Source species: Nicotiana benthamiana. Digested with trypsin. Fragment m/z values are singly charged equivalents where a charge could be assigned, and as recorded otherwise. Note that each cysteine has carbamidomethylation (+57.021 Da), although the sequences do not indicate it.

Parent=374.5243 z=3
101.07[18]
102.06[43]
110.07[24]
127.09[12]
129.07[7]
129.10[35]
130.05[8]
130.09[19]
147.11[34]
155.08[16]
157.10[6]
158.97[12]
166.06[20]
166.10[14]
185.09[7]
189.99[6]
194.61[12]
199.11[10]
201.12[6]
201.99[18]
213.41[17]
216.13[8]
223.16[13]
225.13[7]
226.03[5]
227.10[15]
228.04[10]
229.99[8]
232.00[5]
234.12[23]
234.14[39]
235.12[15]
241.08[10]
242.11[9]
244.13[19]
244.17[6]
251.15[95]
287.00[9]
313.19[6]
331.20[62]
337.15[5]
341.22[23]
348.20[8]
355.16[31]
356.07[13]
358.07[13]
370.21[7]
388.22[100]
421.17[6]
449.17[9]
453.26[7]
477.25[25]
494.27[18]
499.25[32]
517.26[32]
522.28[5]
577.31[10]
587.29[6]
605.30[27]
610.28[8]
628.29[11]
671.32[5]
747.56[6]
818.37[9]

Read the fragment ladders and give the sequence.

The precursor is at m/z 374.5243, its charge is 3+, and its neutral mass is 1120.551 Da.

Take water plus a proton (19.018) as the start and read the y series from the C-terminus:
y1 147.11: +128.09 = K
y2 234.14: +87.03 = S
y3 331.20: +97.06 = P
y4 388.22: +57.02 = G
y5 517.26: +129.04 = E
How far from the last y ion to MH+? 604.30 = residues not identified by this step

b ions read from the N-terminal end; the starting point is a proton (1.007):
b2 251.15: +250.14 = perhaps H + L/I (order unknown)
b3 348.20: +97.05 = P
b4 477.25: +129.05 = E
b5 605.30: +128.05 = Q

Partial sequence: (250.14 Da)PEQEGPSK.

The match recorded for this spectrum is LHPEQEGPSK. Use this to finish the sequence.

Gap 250.14 -> LH (250.143)
Total: 1120.551 Da calculated, 1120.551 Da from the precursor.

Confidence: confident
Peak identities: immonium Q 101.07 | immonium E 102.06 | immonium H 110.07 | internal GP-28 127.09 | y1-18 129.10 | y1-17 130.09 | y1 147.11 | internal GP 155.08 | y3-18^2 157.10 | y3^2 166.10 | internal PS 185.09 | y4^2 194.61 | internal PE-28 199.11 | y2-18 216.13 | a2 223.16 | internal PE 227.10 | y2 234.14 | internal HP 235.12 | internal GPS 242.11 | b2 251.15 | y3-18 313.19 | y3 331.20 | internal PEQ-18 337.15 | b3 348.20 | internal PEQ 355.16 | y4-18 370.21 | y4 388.22 | b4 477.25 | y5-18 499.25 | y5 517.26 | a5 577.31 | b5-18 587.29 | b5 605.30 | y6-17 628.29